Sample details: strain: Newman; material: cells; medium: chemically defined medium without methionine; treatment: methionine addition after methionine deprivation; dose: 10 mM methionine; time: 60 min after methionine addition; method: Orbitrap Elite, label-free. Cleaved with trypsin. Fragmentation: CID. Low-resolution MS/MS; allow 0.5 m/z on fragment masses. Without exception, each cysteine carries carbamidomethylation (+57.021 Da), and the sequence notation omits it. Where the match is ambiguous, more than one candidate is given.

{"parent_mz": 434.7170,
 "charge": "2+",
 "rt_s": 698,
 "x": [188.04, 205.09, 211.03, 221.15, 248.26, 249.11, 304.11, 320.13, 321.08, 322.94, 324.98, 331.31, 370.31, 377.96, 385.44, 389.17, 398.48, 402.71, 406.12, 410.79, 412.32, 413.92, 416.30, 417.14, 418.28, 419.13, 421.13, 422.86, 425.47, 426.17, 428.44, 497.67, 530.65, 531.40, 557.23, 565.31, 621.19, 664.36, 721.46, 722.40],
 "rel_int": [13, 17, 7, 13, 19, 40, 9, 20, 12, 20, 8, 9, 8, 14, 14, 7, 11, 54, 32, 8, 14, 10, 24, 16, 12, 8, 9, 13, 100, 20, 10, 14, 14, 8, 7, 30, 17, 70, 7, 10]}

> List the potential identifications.
GM[+15.9949]VM[+15.9949]AVTK
P(correct): 99%

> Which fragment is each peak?
425.47,p-H2O²⁺
664.36,y6
406.12,y7²⁺
565.31,y5
248.26,y2
621.19,b6
205.09,b2
418.28,y4
722.40,b7
304.11,b3

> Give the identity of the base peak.
The ion p-H2O²⁺ gives the peak at m/z 425.47; it corresponds to the whole peptide after loss of water.

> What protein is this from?
Threonine synthase (thrC, A0A0H3KG89), residues 64 to 71.

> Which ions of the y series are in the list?
y2, y4, y5, y6 and y7.

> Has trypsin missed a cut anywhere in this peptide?
Missed sites: 0.